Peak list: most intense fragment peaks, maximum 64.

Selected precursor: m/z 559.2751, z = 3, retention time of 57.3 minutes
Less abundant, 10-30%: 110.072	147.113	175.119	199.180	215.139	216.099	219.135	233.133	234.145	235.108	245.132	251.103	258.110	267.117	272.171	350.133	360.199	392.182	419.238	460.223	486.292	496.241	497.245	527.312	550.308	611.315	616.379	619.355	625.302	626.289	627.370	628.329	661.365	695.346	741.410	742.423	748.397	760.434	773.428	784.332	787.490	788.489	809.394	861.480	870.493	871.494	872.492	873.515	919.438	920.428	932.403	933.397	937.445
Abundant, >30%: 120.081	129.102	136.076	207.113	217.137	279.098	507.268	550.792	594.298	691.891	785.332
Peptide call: AYDYLIQNTSFANR
Confidence: firm, 99%
Calculated mass: 1674.8002 Da | Share of listed intensity explained: 38% | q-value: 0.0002 | Protein: Tripeptidyl-peptidase 2 (Tpp2, Q64514) | Location: 507-520 | Neutral mass: 1674.803 Da | Residues the ladder does not order: A1-Y2, Y4-L5, A12-N13
Interpreted peaks:
immonium F: 120.081
immonium Y: 136.076
y1+: 175.119
a2+: 207.113
b2+: 235.108
b3+: 350.133
y3+: 360.199
int DYL: 392.182
y8-H2O++: 460.223
y4+: 507.268
y5+: 594.298
b5+: 626.289
y6+: 695.346
y7+: 809.394
y8-H2O+: 919.438
y8-NH3+: 920.428
y8+: 937.445

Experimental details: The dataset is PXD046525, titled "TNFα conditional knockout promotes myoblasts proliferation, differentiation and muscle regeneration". Material from Mus musculus was analysed. Experimental condition: material: primary myoblasts; genotype: floxed control (Tnf flox); time: 2 days differentiation; extract: cytoplasmic protein fraction. Digestion was done with trypsin. Fragmentation: HCD; instrument: Orbitrap Exploris 480.